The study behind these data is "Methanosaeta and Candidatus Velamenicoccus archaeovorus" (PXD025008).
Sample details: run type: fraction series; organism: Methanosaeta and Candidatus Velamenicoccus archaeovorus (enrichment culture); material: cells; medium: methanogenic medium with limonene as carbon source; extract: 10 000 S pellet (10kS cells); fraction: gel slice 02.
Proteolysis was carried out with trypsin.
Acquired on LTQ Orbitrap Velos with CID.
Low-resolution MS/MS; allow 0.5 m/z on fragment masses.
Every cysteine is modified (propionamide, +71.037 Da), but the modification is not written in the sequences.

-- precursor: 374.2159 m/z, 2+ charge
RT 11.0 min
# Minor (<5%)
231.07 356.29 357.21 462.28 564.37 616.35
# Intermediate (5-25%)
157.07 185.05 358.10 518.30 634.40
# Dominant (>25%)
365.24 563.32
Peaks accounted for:
* 462.28 = y4
* 563.32 = y5 +T
* 634.40 = y6 +A
* 185.05 = b2 +LA
* 616.35 = y6-H2O
* 157.07 = a2
* 365.24 = parent-H2O^2
* 564.37 = y5+i
Top hit: LATESVK (confidence 99%)
Mods: none
Chemical formula: C32H58N8O12
Explained intensity: 82%
Backbone bonds with an ion: 3 of 6
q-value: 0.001
Order not fixed by the main ion series: E4-K7